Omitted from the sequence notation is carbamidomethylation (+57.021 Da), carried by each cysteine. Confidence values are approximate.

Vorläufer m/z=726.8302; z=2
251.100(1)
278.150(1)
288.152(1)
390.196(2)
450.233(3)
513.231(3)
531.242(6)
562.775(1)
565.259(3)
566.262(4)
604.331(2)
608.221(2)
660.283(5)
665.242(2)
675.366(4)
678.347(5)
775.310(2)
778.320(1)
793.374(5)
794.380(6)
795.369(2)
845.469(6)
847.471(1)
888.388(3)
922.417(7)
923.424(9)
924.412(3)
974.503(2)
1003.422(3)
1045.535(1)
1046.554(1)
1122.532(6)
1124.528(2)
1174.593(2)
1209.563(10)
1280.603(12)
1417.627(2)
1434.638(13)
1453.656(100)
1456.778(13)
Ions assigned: 278.150: y2; 450.233: y4; 513.231: b5-18; 531.242: b5; 565.259: y5; 660.283: b6; 678.347: y6; 775.310: b7; 793.374: y7; 888.388: b8; 922.417: y8; 1003.422: b9; 1122.532: y9; 1209.563: y10; 1280.603: y11
Ranking:
1) GDASK[+72.0211]EDIDTAMK, probability 0.90
Elemental formula: C58H97N15O26S; Matched intensity: 29%; Backbone bonds with an ion: 9 of 12; From protein: Hydroxyacyl-coenzyme A dehydrogenase, mitochondrial (Hadh, Q61425); Species: Mus musculus; Observed mass: 1451.646 Da

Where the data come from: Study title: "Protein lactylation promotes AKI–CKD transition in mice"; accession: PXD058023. The sample is from Mus musculus. Sample details: material: kidney. Digestion: trypsin. Instrument = timsTOF Pro. Multiply charged fragments may be listed at their singly charged m/z, since the data were charge-deconvoluted.